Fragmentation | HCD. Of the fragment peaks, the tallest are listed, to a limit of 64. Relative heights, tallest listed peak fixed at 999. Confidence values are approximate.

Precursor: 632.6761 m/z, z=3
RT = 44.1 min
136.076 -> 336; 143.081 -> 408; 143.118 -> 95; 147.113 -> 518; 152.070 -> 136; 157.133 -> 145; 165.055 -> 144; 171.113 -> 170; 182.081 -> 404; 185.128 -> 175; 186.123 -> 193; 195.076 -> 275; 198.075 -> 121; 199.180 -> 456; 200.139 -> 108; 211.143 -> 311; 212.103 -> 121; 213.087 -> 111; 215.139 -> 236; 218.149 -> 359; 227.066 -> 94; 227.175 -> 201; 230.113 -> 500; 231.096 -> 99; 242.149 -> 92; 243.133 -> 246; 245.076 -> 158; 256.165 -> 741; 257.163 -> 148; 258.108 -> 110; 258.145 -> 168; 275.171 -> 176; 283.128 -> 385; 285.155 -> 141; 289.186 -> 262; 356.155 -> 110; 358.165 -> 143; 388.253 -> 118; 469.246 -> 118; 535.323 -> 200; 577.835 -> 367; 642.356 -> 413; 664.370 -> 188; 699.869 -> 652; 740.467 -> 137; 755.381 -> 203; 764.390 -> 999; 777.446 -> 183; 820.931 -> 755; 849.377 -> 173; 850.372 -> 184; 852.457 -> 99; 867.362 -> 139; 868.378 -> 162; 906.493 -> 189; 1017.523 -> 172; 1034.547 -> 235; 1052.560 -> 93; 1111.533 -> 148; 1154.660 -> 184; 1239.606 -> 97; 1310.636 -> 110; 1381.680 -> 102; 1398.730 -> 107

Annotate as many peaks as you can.
143.081 is b2+, 147.113 is y1+, 157.133 is int AL-CO, 185.128 is int AL, 199.180 is int LL-CO, 200.139 is y2-H2O+, 211.143 is int PL, 215.139 is int LE-CO, 218.149 is y2+, 227.066 is int ED-H2O, 227.175 is int LL, 242.149 is int LQ, 243.133 is int LE, 245.076 is int ED, 256.165 is b3+, 289.186 is y3+, 577.835 is y12++, 642.356 is y13++, 699.869 is y14++, 740.467 is y7+, 755.381 is y15-H2O++, 764.390 is y15++, 820.931 is y16++, 1154.660 is y12+, 1398.730 is y14+

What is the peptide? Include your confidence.
* AALLEDEGGSGRPLLQAAK [0.99]

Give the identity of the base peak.
The m/z 764.390 peak is y15++, meaning the last 15 residues (EDEGGSGRPLLQAAK), charge 2+.

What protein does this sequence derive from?
Talin-1 (TLN1, Q9Y490), residues 595 to 613.

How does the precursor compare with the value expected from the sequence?
Error in ppm: -2.5 (calculated m/z 632.6777).